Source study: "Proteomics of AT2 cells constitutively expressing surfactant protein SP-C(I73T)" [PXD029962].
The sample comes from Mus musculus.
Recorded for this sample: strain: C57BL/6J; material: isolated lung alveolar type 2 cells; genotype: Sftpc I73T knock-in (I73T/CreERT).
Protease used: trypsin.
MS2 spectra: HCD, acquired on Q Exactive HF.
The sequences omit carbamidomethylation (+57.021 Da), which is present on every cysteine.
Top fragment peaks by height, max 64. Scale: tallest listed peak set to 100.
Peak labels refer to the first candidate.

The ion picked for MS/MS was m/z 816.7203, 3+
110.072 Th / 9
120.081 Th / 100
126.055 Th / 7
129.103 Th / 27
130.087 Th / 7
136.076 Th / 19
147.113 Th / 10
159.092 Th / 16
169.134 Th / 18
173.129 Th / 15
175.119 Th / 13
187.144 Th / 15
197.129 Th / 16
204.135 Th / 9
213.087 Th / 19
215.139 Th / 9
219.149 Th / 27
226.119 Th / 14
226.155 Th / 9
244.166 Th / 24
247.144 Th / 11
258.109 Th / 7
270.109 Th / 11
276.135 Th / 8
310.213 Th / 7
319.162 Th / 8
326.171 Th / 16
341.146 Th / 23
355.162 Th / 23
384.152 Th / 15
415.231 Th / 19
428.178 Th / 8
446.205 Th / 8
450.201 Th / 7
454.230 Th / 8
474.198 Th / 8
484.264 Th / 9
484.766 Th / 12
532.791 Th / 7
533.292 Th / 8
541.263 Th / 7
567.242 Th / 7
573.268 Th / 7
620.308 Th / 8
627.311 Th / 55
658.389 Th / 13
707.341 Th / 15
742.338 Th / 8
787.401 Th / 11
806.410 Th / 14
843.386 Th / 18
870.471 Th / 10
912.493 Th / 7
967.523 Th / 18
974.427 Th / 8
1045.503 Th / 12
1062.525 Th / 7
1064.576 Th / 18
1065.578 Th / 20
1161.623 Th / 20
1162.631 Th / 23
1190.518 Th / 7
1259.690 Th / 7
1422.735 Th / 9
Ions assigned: 120.081 imm. F | 129.103 y1-18 | 130.087 y1-17 | 147.113 y1 | 219.149 a2 | 226.155 y2-18 | 244.166 y2 | 247.144 b2 | 270.109 int PDG | 310.213 int LPV | 326.171 int PVE | 341.146 int PDQ | 384.152 int PDGN | 415.231 y4 | 428.178 int SPDQ | 454.230 int PDQL | 627.311 y6 | 742.338 y7 | 787.401 b7 | 843.386 y8 | 974.427 y9
Candidate peptides:
1. FVSPDQLPVEFGGTMTDPDGNPK, probability 90%
Formula: C108H162N26O37S; Theoretical neutral mass: 2447.1315 Da; Precursor error: +3.1 ppm; Explained intensity: 45%; Bonds covered: 9 of 22; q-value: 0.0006; Protein: SEC14-like protein 4 (Sec14l4, Q8R0F9); Residues: 231-253; Species: Mus musculus; Observed mass: 2447.139 Da; Stretches of unproven order: F1-V2, S3-L7, P8-T14, P18-D19, G20-N21